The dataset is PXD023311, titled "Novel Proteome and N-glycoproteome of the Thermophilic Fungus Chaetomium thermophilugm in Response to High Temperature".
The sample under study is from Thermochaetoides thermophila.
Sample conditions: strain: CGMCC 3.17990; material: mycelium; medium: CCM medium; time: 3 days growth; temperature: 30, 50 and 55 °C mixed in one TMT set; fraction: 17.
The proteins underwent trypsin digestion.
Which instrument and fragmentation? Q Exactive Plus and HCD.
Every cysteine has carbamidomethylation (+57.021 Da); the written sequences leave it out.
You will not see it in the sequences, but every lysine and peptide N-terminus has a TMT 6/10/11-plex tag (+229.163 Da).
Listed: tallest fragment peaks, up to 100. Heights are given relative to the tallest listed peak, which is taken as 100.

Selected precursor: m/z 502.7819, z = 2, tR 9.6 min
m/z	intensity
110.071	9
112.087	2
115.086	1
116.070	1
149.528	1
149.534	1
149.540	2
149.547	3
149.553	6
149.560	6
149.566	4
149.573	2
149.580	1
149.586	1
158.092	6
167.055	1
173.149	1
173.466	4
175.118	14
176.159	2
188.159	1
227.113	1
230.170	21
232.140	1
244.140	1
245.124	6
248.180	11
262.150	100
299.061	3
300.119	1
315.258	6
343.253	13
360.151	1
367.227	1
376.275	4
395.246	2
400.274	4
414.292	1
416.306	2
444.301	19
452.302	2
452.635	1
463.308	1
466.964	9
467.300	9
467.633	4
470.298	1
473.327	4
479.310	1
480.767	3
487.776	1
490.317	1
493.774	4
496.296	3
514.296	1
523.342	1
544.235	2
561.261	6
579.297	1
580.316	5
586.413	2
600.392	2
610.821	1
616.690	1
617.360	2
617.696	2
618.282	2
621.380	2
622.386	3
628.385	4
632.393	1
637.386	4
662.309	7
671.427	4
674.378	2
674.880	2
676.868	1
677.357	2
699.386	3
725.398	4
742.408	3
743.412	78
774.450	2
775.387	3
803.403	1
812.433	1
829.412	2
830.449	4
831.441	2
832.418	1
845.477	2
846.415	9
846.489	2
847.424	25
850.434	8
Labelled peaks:
112.09: imm R-NH3
158.09: y1-NH3
175.12: y1
230.17: cleaved tag
244.14: y2-H2O
245.12: y2-NH3
262.15: y2
300.12: internal-PSD
315.26: a1
343.25: b1
360.15: y3-NH3
416.31: a2
444.30: b2
493.77: prec-H2O 2+
523.34: b3-H2O
544.24: y5-NH3
561.26: y5
600.39: a4
628.39: b4
662.31: y6
725.40: b5-H2O
743.41: b5
812.43: b6-H2O
830.45: b6
Top candidate: LTPSDSR
Chance of being right: 95%
Mods: only the fixed ones; Molecular formula: C39[13C]4H74N11[15N]O15; Calculated mass: 1003.5501 Da; Explained intensity: 58%; Precursor neutral mass: 1003.549 Da; Order not shown by the fragments: P3-S4